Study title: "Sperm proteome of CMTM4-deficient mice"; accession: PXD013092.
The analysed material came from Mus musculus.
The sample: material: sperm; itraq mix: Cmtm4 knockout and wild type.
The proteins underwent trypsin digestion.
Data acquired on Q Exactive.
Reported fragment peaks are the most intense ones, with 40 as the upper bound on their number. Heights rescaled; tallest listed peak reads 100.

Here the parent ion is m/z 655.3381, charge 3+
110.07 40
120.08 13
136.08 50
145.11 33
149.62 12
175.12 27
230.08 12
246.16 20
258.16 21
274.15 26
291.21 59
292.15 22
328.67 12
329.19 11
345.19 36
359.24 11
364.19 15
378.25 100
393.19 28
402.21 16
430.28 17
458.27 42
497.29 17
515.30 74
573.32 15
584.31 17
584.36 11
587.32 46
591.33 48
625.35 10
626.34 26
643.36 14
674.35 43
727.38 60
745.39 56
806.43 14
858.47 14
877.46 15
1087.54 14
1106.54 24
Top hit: (itraq4)-EAIESAIGGN(deam)AYQHSK(itraq4) (prob. 95%)
Calculated monoisotopic mass: 1962.9891 Da
Mass error: +1.7 ppm
Explained intensity: 77%
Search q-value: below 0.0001
Observed mass: 1962.992 Da
Stretches of unproven order: G8-N10
Marked peaks:
110.07 40 immonium H
120.08 13 ?
136.08 50 immonium Y
145.11 33 cleaved tag
149.62 12 ?
175.12 27 ?
230.08 12 internal-GGN(deam)
246.16 20 a1
258.16 21 y3++
274.15 26 b1
291.21 59 y1
292.15 22 ?
328.67 12 ?
329.19 11 ?
345.19 36 b2
359.24 11 ?
364.19 15 ?
378.25 100 y2
393.19 28 ?
402.21 16 ?
430.28 17 a3
458.27 42 b3
497.29 17 y3-H2O
515.30 74 y3
573.32 15 ?
584.31 17 ?
584.36 11 ?
587.32 46 b4
591.33 48 ?
625.35 10 y4-H2O
626.34 26 y4-NH3
643.36 14 y4
674.35 43 b5
727.38 60 b6-H2O
745.39 56 b6
806.43 14 y5
858.47 14 b7
877.46 15 y6
1087.54 14 b10
1106.54 24 y9